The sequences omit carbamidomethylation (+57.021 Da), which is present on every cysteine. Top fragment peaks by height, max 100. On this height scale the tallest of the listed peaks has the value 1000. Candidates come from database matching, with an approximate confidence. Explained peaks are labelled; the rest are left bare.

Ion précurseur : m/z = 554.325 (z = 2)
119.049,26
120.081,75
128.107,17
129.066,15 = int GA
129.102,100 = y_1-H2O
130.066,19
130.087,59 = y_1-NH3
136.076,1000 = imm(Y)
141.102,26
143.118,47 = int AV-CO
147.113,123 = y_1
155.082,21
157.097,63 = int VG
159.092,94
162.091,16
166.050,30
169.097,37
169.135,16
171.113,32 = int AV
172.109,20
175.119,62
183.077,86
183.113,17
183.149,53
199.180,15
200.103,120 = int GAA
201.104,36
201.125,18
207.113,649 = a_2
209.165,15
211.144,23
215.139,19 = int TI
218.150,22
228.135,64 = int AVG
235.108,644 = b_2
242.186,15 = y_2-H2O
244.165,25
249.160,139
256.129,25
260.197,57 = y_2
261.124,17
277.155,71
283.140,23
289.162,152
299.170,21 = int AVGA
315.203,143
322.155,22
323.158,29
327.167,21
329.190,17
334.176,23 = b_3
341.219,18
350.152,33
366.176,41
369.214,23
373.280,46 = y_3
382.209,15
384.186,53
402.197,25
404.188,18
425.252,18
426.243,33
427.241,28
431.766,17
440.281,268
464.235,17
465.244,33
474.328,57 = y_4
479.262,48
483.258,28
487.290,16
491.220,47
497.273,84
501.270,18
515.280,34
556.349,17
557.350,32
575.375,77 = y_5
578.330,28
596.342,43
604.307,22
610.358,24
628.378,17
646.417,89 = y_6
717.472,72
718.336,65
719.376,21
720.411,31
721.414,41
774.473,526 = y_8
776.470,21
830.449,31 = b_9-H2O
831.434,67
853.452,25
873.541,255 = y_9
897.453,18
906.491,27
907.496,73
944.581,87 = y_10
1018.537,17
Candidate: YAVGAATTILK (0.99)
PTMs: none
Elemental formula: C51H86N12O15
Share of listed intensity explained: 58%
Backbone bonds with an ion: 9 of 10
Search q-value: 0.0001
Order not shown by the fragments: G4-A5

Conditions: Taxon: Bombyx mori. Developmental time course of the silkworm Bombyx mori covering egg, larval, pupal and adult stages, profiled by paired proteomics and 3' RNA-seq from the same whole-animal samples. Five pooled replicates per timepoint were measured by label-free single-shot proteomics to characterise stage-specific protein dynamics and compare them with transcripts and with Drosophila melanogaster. Conditions of this sample: material: whole animal; time: egg, freshly laid (white); stage: egg. The digesting enzyme was trypsin. Instrument: Orbitrap Exploris 480 (fragmentation by HCD).